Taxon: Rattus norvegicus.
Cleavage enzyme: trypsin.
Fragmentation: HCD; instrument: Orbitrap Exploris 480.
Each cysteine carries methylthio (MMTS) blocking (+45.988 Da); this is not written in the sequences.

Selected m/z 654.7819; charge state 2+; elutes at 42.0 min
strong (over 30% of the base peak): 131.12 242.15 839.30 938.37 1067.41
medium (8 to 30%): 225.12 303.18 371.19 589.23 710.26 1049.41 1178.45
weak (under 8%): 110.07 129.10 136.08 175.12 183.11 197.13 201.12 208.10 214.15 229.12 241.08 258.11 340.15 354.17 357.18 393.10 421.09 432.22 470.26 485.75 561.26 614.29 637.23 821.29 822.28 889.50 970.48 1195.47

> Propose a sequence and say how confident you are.
LQEVECEEQR (prob. 99%)

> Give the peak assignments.
- 175.12: y1 +R
- 303.18: y2 +Q
- 432.22: y3 +E
- 561.26: y4 +E
- 710.26: y5 +C
- 839.30: y6 +E
- 938.37: y7 +V
- 1067.41: y8 +E
- 1195.47: y9 +Q
- 242.15: b2 +LQ
- 371.19: b3 +E
- 470.26: b4 +V
- 821.29: y6-H2O
- 822.28: y6-NH3
- 1049.41: y8-H2O
- 1178.45: y9-NH3
- 589.23: y9-H2O 2+
- 225.12: b2-NH3
- 354.17: b3-NH3
- 214.15: a2
- 201.12: internal EV-CO
- 229.12: internal EV
- 258.11: internal QE
- 357.18: internal QEV